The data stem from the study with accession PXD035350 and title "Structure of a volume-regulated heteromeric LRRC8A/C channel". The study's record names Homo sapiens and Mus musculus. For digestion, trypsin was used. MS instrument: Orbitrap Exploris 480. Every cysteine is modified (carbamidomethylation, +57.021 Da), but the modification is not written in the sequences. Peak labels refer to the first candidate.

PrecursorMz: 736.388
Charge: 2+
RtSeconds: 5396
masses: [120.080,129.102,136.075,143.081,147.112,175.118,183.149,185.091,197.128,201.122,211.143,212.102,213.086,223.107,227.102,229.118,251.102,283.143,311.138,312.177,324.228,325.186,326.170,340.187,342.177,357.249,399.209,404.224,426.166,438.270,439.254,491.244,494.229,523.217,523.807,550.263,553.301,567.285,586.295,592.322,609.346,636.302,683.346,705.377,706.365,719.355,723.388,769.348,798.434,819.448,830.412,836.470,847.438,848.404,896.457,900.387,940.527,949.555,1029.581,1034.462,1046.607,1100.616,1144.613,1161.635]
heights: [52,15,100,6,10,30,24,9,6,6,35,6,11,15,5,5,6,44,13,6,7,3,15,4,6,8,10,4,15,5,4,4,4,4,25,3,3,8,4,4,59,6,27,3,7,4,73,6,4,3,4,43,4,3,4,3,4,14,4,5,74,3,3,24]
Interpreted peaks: 175.118 (y1); 312.177 (y2); 399.209 (y3); 609.346 (y5); 723.388 (y6); 836.470 (y7); 949.555 (y8); 1046.607 (y9); 523.807 (y9^2); 1161.635 (y10); 311.138 (b2); 426.166 (b3); 523.217 (b4); 636.302 (b5); 592.322 (y5-NH3); 705.377 (y6-H2O); 706.365 (y6-NH3); 819.448 (y7-NH3); 1029.581 (y9-NH3); 1144.613 (y10-NH3); 283.143 (a2); 183.149 (internal PL-CO); 185.091 (internal DP-CO); 201.122 (internal IS); 211.143 (internal PL); 212.102 (internal NP); 213.086 (internal DP); 324.228 (internal PLI); 325.186 (internal INP); 326.170 (internal DPL); 438.270 (internal PLIN); 439.254 (internal DPLI); 120.080 (immonium F); 136.075 (immonium Y)
ID: YFDPLINPISHR [99%]
Calculated monoisotopic mass: 1470.7619 Da
Intensity explained: 80%
Backbone bonds with an ion: 9 of 11
Order taken from the database: Y1-F2, P8-I9